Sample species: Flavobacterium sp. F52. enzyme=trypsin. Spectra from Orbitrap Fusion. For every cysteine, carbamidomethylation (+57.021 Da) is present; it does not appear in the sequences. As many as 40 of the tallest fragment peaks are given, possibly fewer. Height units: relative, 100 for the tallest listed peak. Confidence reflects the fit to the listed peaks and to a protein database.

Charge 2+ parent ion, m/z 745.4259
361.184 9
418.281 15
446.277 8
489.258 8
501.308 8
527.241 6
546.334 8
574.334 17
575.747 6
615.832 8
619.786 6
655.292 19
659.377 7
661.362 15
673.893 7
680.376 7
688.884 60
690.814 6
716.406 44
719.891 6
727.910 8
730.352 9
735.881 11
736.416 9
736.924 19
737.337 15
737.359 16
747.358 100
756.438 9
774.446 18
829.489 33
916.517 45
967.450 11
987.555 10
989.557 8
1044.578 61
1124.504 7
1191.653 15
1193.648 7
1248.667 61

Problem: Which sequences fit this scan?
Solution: LKGFGASIGGTGLVGR
Certainty: 99%
Alternative assignments: none

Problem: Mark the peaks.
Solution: 418.281 a_4; 446.277 b_4; 501.308 y_5; 574.334 b_6; 615.832 y_14-H2O 2+; 659.377 y_7; 661.362 b_7; 680.376 y_15-NH3 2+; 688.884 y_15 2+; 716.406 y_8; 736.416 parent-H2O 2+; 736.924 parent-NH3 2+; 756.438 b_8-H2O; 774.446 b_8; 829.489 y_9; 916.517 y_10; 987.555 y_11; 989.557 b_11; 1044.578 y_12; 1191.653 y_13; 1248.667 y_14

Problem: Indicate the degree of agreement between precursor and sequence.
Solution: Calculated m/z: 745.4279; error: -2.7 ppm.

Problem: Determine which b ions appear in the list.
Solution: b4, b6, b7, b8 and b11.